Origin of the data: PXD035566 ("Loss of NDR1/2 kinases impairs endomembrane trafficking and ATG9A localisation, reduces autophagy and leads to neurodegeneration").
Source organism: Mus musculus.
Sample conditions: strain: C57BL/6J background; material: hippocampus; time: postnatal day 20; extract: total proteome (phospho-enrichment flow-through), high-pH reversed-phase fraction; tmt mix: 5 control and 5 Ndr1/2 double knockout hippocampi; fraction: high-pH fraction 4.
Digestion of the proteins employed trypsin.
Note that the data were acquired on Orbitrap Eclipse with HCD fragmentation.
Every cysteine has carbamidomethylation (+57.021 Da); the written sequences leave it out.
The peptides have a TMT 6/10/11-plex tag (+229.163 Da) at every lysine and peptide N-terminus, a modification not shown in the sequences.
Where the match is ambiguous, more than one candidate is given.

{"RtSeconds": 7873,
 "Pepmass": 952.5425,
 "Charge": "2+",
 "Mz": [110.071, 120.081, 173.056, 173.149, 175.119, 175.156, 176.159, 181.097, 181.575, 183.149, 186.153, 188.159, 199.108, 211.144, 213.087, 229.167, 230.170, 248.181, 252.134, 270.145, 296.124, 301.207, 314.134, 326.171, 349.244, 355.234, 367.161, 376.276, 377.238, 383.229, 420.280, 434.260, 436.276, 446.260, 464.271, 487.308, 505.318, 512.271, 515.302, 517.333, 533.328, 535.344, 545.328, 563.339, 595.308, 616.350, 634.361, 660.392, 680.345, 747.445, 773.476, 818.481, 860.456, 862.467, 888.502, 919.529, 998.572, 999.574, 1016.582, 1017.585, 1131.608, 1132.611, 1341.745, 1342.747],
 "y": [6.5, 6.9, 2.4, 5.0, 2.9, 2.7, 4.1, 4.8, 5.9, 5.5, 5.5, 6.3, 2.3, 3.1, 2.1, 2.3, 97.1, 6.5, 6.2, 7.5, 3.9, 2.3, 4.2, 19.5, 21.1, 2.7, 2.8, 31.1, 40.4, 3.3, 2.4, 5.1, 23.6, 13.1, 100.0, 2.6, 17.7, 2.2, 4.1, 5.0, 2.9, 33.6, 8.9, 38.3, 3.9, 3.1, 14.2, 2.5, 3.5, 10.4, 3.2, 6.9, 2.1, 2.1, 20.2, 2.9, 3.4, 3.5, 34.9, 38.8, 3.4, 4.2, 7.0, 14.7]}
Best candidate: FSVPLDPTALEEK, probability 99%
Bond coverage: 12 of 12
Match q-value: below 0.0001
Protein match: Synaptotagmin-12 (Syt12, Q920N7)
Protein positions: 221-233
Measured neutral mass: 1903.070 Da
Residues the ladder does not order: none
Peak assignments:
ion	m/z
imm. F	120.081
PT-H2O internal	181.097
PL-CO internal	183.149
PT internal	199.108
PL internal	211.144
DP internal	213.087
intact tag	230.170
PTA-H2O internal	252.134
PTA internal	270.145
DPT-H2O internal	296.124
DPT internal	314.134
PLD internal	326.171
a1	349.244
y1	376.276
b1	377.238
PTAL internal	383.229
a2	436.276
b2-H2O	446.260
b2	464.271
y2-H2O	487.308
y2	505.318
PTALE internal	512.271
a3	535.344
b3-H2O	545.328
b3	563.339
PLDPTA internal	595.308
y3-H2O	616.350
y3	634.361
b4	660.392
y4	747.445
b5	773.476
y5	818.481
b6	888.502
y6	919.529
y7-H2O	998.572
y7-H2O iso1	999.574
y7	1016.582
y7 iso1	1017.585
y8	1131.608
y8 iso1	1132.611
y10	1341.745